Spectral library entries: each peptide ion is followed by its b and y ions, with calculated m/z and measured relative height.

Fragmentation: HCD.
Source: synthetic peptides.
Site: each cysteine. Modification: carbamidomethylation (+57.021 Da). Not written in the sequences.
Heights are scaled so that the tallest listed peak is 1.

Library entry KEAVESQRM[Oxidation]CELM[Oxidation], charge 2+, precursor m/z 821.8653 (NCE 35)
166.053 1.000 (y1)
258.145 0.551 (b2)
279.137 0.581 (y2)
329.182 0.514 (b3)
428.250 0.435 (b4)
538.264 0.030 (b9^2)
557.293 0.267 (b5)
568.211 0.065 (y4)
618.279 0.149 (b10^2)
644.325 0.067 (b6)
682.800 0.868 (b11^2)
739.342 0.590 (b12^2)
871.347 0.137 (y6)
928.485 0.120 (b8)
999.406 0.071 (y7)
1075.520 0.041 (b9)
1086.438 0.302 (y8)
1215.480 0.355 (y9)
1314.549 0.110 (y10)
1364.593 0.083 (b11)
1385.586 0.161 (y11)

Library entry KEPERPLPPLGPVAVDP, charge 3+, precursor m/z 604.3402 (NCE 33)
116.071 1.000 (y1)
231.098 0.328 (y2)
258.145 0.036 (b2)
474.269 0.053 (b8^2)
522.795 0.025 (b9^2)
579.338 0.038 (b10^2)
607.848 0.325 (b11^2)
640.341 0.048 (b5)
656.375 0.078 (b12^2)
705.909 0.208 (b13^2)
741.427 0.187 (b14^2)
790.962 0.049 (b15^2)
848.475 0.059 (b16^2)
850.478 0.050 (b7)
947.531 0.024 (b8)
1157.668 0.037 (b10)
1214.689 0.054 (b11)

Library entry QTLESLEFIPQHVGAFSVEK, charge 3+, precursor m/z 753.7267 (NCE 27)
147.113 0.091 (y1)
230.114 0.168 (b2)
276.155 0.036 (y2)
343.198 0.045 (b3)
462.256 0.046 (y4)
472.240 0.045 (b4)
487.259 0.086 (y9^2)
551.288 0.042 (y10^2)
599.814 1.000 (y11^2)
609.324 0.039 (y5)
656.356 0.177 (y12^2)
729.891 0.165 (y13^2)
737.383 0.243 (y7)
794.412 0.291 (y14^2)
836.451 0.118 (y8)
850.954 0.141 (y15^2)
894.470 0.353 (y16^2)
948.467 0.049 (b8)
958.991 0.180 (y17^2)
973.510 0.150 (y9)
1015.533 0.194 (y18^2)
1066.057 0.049 (y19^2)
1198.621 0.430 (y11)

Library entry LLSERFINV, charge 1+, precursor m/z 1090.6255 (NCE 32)
227.175 0.138 (b2)
232.129 0.105 (y2)
314.207 0.063 (b3)
443.250 0.077 (b4)
492.282 0.049 (y4)
599.351 0.985 (b5)
648.383 1.000 (y5)
746.420 0.242 (b6)
777.425 0.150 (y6)
859.504 0.259 (b7)
864.457 0.106 (y7)
973.547 0.608 (b8)

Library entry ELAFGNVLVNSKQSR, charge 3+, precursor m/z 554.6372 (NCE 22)
243.134 0.083 (b2)
314.171 0.035 (b3)
360.193 0.026 (y6^2)
390.210 0.004 (y3)
409.728 0.033 (y7^2)
461.239 0.006 (b4)
466.270 0.094 (y8^2)
515.804 0.067 (y9^2)
572.825 0.110 (y10^2)
601.336 1.000 (y11^2)
674.870 0.437 (y12^2)
710.389 0.542 (y13^2)
719.379 0.013 (y6)
731.372 0.005 (b7)
766.931 0.005 (y14^2)
818.448 0.014 (y7)
931.532 0.007 (y8)

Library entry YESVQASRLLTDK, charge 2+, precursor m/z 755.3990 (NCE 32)
147.113 0.406 (y1)
262.140 0.454 (y2)
293.113 0.899 (b2)
363.187 0.452 (y3)
380.145 0.569 (b3)
476.271 0.151 (y4)
479.214 0.055 (b4)
516.296 0.156 (y9^2)
565.830 0.161 (y10^2)
589.356 0.089 (y5)
607.272 0.024 (b5)
609.346 0.855 (y11^2)
673.867 0.246 (y12^2)
745.457 0.096 (y6)
832.489 0.362 (y7)
903.526 0.722 (y8)
921.442 0.139 (b8)
1031.584 1.000 (y9)
1034.526 0.139 (b9)
1130.653 0.267 (y10)
1147.611 0.415 (b10)
1217.685 0.699 (y11)
1248.658 0.220 (b11)
1346.727 0.081 (y12)
1363.685 0.303 (b12)

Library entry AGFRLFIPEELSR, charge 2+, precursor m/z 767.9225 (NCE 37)
175.119 0.482 (y1)
262.151 0.109 (y2)
276.134 0.050 (b3)
365.690 0.023 (y6^2)
375.235 0.305 (y3)
432.235 0.327 (b4)
451.766 0.038 (b8^2)
504.278 0.365 (y4)
545.319 0.056 (b5)
630.359 0.082 (y10^2)
633.320 0.046 (y5)
692.388 0.212 (b6)
703.893 0.017 (y11^2)
730.373 1.000 (y6)
732.404 0.015 (y12^2)
805.472 0.580 (b7)
843.457 0.361 (y7)
990.525 0.591 (y8)
1031.567 0.321 (b9)
1103.609 0.501 (y9)
1160.610 0.393 (b10)
1273.694 0.065 (b11)
1360.726 0.061 (b12)

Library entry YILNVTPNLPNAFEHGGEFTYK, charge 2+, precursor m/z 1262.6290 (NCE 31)
277.155 0.781 (b2)
310.176 0.142 (y2)
390.239 0.148 (b3)
411.224 0.233 (y3)
504.282 0.397 (b4)
603.350 0.299 (b5)
704.398 0.297 (b6)
748.844 0.151 (y13^2)
801.378 0.405 (y7)
910.934 0.437 (y16^2)
938.437 0.528 (y8)
1067.479 0.175 (y9)
1285.585 0.230 (y11)
1310.710 0.119 (b12)
1496.680 1.000 (y13)
1820.860 0.985 (y16)
1921.908 0.188 (y17)